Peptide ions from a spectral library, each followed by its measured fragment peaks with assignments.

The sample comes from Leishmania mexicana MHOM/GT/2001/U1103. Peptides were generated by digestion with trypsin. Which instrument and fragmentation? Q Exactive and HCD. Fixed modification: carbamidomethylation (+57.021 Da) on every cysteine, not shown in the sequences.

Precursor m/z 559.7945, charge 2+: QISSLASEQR
196.1443 <53>;
197.1286 <41>;
214.1547 <45> a2;
217.0818 <2> int(SE);
224.1390 <11> b2-H2O;
225.1226 <10> b2-NH3;
240.0970 <1>;
242.1497 <6> b2;
268.1412 <3>;
269.1236 <2>;
270.1451 <6>;
272.1601 <1> int(SLA);
286.1505 <12> y2-NH3;
288.1520 <2>;
303.1771 <30> y2;
304.1597 <2>;
311.1706 <6> b3-H2O;
312.1541 <7> b3-NH3;
353.1821 <2>;
363.1653 <15>;
380.1956 <2>;
381.1763 <8>;
397.1809 <2>;
432.2188 <5> y3;
502.2238 <5> y4-NH3;
519.2512 <25> y4;
541.7822 <2>;
550.7858 <6> prec-H2O^2;
557.2499 <2>;
572.2814 <2> y5-H2O;
573.2670 <3> y5-NH3;
590.2888 <57> y5;
703.3716 <21> y6;
773.3812 <2> y7-NH3;
790.4041 <21> y7;
841.4097 <2>;
842.3987 <1>;
859.4236 <10> y8-H2O;
877.4357 <100> y8;
990.5209 <7> y9
Confidence in the match: near certain

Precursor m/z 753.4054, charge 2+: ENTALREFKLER
185.0913 <12>;
201.1236 <29>;
216.0964 <17> a2;
233.1645 <19>;
244.0921 <24> b2;
249.1588 <14>;
261.1551 <12>;
281.1233 <17>;
286.1396 <82>;
296.1266 <14>;
299.1363 <13>;
309.1201 <18>;
327.1302 <30> b3-H2O;
341.2213 <20>;
398.1674 <17> b4-H2O;
475.5333 <18>;
537.3021 <33> y8-NH3^2;
545.3339 <20> y4;
580.3085 <100>;
597.3367 <82>;
610.3266 <19>;
610.8282 <22>;
657.3672 <21>;
660.3190 <23>;
680.3738 <18> y11-NH3^2;
687.5103 <15>;
688.8913 <22> y11^2;
689.3739 <20>;
744.4040 <74> prec-H2O^2;
786.4124 <19>;
821.4534 <68> y6;
927.4659 <24>;
943.4945 <20>;
960.4877 <74>;
963.4712 <23>;
1073.5994 <21> y8-NH3;
1089.5575 <27> b9;
1202.6592 <23> b10;
1303.6877 <33>;
1331.6891 <69> b11
Confidence in the match: near certain

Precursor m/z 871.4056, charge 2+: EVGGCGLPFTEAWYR
183.1133 <7>;
184.0717 <5>;
201.1231 <12> a2;
202.0820 <9>;
211.1076 <6> b2-H2O;
217.1349 <5> int(PF-CO);
218.0594 <4> int(GC);
241.0931 <4>;
245.1291 <4> int(PF);
268.1293 <7> b3-H2O;
271.1038 <9>;
272.1595 <8>;
275.0807 <5> int(GGC);
297.1544 <5>;
325.1514 <11> b4-H2O;
326.1444 <11>;
327.1311 <4>;
338.1814 <5> y2;
342.1794 <5>;
394.1680 <5>;
417.1898 <7>;
423.2350 <4>;
439.2340 <5>;
451.1924 <9>;
475.2174 <4> int(PFTE);
546.2569 <6> int(PFTEA);
585.3353 <23>;
586.3273 <11>;
595.2985 <15> y4;
732.3339 <4> int(PFTEAW);
734.3879 <7>;
825.3859 <9> y6;
842.4716 <4>;
843.4789 <10>;
972.4531 <4> y7;
1052.4913 <5> y8-NH3;
1069.5093 <100> y8;
1239.6162 <12> y10;
1399.6365 <6> y11;
1513.6881 <7> y13
Confidence in the match: near certain